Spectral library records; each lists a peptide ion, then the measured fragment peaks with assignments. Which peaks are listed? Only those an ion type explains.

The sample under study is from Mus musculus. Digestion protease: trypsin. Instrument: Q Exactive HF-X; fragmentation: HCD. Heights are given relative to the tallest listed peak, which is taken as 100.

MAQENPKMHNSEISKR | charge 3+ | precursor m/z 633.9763
(175.091 100) "a2"
(175.119 90) "y1"
(200.104 26) "internal AQ"
(203.084 38) "b2"
(226.154 39) "internal PK"
(390.239 48) "y3"
(503.331 22) "y4"
(663.849 67) "y11(2+)"
(719.405 40) "y6"
(720.868 22) "y12(2+)"
(785.385 48) "y13(2+)"
(833.453 49) "y7"
(840.905 41) "y14-17(2+)"
(849.407 34) "y14(2+)"
(884.933 39) "y15(2+)"
(970.491 45) "y8"
(1101.529 29) "y9"
Confidence in the match: 0.99

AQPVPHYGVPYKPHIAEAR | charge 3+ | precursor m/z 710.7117
(175.119 32) "y1"
(183.077 38) "b2-17"
(200.103 75) "b2"
(246.156 54) "y2"
(297.156 20) "b3"
(389.219 10) "internal PYK"
(397.220 29) "y7(2+)"
(446.238 11) "y4"
(526.279 18) "internal YKPH"
(554.272 53) "internal PHYGV"
(591.326 25) "y10(2+)"
(819.427 20) "y14(2+)"
(867.956 100) "y15(2+)"
(966.022 37) "y17(2+)"
(1181.645 80) "y10"
(1500.791 11) "y13"
Confidence in the match: 0.99